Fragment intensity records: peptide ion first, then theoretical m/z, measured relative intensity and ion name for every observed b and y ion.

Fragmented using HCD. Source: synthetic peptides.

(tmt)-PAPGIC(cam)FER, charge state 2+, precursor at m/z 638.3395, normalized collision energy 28
175.119 77 y1
327.223 3 b1
398.260 100 b2
451.230 5 y3
552.334 9 b4
611.261 4 y4
665.418 41 b5
781.366 5 y6
825.449 24 b6
878.419 84 y7
949.456 10 y8
972.517 14 b7
1101.560 43 b8

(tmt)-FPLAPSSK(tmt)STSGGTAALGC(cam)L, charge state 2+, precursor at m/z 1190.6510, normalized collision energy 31
292.133 5 y2
349.154 6 y3
377.239 100 b1
462.238 6 y4
474.291 6 b2
533.275 5 y5
587.375 30 b3
658.413 65 b4
737.937 5 b10²⁺
781.453 8 b11²⁺
809.964 8 b12²⁺
838.475 5 b13²⁺
861.948 6 y16²⁺
888.998 21 b14²⁺
924.517 39 b15²⁺
960.036 86 b16²⁺
1002.535 33 y19²⁺
1016.578 62 b17²⁺
1045.088 22 b18²⁺
1125.104 19 b19²⁺
1286.787 5 b8
1722.889 17 y16
1793.927 6 y17

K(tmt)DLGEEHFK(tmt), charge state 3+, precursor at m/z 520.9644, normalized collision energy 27
322.202 6 b4²⁺
330.705 36 y3²⁺
376.276 59 y1
386.724 12 b5²⁺
395.226 27 y4²⁺
451.245 10 b6²⁺
473.292 46 b2
488.258 16 y6²⁺
519.775 58 b7²⁺
523.344 68 y2
544.801 100 y7²⁺
593.309 19 b8²⁺
643.398 11 b4
660.403 22 y3
772.440 26 b5
901.483 32 b6

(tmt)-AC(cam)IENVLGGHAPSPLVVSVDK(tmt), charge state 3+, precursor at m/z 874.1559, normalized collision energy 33
301.207 4 b1
376.276 36 y1
491.303 14 y2
543.342 7 y8²⁺
590.371 7 y3
635.384 7 y10²⁺
640.835 100 b10²⁺
670.903 7 y11²⁺
676.353 89 b11²⁺
677.403 29 y4
703.365 7 b4
739.432 4 y12²⁺
768.396 21 b13²⁺
776.472 32 y5
796.454 4 y14²⁺
817.408 14 b5
875.540 14 y6
916.476 18 b6
922.998 14 b16²⁺
1029.560 18 b7
1085.677 21 y8
1143.603 29 b9
1172.709 4 y9
1269.762 61 y10
1280.662 7 b10
1340.799 7 y11
1351.699 7 b11

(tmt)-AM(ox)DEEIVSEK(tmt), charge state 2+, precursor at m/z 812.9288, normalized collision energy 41
301.207 77 b1
376.276 96 y1
448.243 4 b2
505.318 42 y2
563.270 11 b3
592.350 100 y3
691.419 58 y4
692.312 4 b4
804.503 25 y5
821.355 17 b5
933.545 11 y6
934.439 4 b6
1033.507 1 b7
1062.588 17 y7
1177.615 8 y8

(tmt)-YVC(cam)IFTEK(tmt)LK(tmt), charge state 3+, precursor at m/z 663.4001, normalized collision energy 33
376.276 62 y1
393.234 75 b1
423.812 100 y3²⁺
488.334 15 y4²⁺
489.360 36 y2
492.302 44 b2
538.858 36 y5²⁺
612.392 53 y6²⁺
652.333 33 b3
668.934 24 y7²⁺
748.949 77 y8²⁺
750.420 48 b8²⁺
765.417 22 b4
798.483 89 y9²⁺
806.962 37 b9²⁺
846.618 9 y3
912.485 13 b5
975.660 5 y4
1013.533 7 b6
1076.708 11 y5
1142.575 9 b7
1223.776 7 y6